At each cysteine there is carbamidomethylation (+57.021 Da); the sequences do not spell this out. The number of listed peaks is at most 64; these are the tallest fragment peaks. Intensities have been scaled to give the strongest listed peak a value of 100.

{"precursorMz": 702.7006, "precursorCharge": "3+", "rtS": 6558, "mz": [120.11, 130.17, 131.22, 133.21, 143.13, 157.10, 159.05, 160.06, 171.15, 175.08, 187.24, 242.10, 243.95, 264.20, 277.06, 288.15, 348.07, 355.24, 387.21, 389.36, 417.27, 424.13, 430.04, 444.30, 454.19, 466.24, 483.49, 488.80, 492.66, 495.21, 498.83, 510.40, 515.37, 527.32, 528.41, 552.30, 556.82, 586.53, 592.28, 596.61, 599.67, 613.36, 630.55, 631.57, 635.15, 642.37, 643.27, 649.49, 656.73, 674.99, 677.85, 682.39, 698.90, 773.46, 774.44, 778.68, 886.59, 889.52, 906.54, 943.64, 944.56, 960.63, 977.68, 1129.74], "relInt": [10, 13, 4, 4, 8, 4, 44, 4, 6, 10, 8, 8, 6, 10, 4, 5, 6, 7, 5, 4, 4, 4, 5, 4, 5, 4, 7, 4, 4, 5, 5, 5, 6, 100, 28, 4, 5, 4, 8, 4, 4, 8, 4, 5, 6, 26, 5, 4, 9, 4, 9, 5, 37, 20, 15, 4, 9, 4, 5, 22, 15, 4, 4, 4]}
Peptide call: QLLQFFEAWGLMDPAAIR
Estimated probability: 0.99
Modified residues: none | Elemental formula: C99H148N24O25S | Monoisotopic mass: 2105.0768 Da | Mass error: +1.5 ppm | Matched intensity: 59% | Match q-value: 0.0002 | Observed mass: 2105.080 Da
Annotation: y5 = 527.32 | immonium W = 159.05 | y5 iso1 = 528.41 | y6 = 642.37 | y9 = 943.64 | y7 = 773.46 | y9 iso1 = 944.56 | y1 = 175.08 | y5(2+) = 264.20 | immonium F = 120.11 | y8 = 886.59 | y11-NH3(2+) or y11-H2O(2+) = 592.28 | b2 = 242.10 | b5-NH3 = 613.36 | b3 = 355.24 | b7 = 906.54 | y7(2+) = 387.21 | y6 iso1 = 643.27 | y2 = 288.15 | b4-NH3 = 466.24 | b7-NH3 = 889.52 | y10 = 1129.74 | y1-H2O = 157.10

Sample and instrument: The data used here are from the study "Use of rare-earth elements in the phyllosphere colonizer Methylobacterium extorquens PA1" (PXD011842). The sample was obtained from Methylorubrum extorquens PA1. The sample: strain: PA1; material: bacterial cells. The proteins had been digested by trypsin. MS instrument: Orbitrap Fusion | fragmentation: HCD. Fragment masses are of low resolution, good to about 0.5 m/z.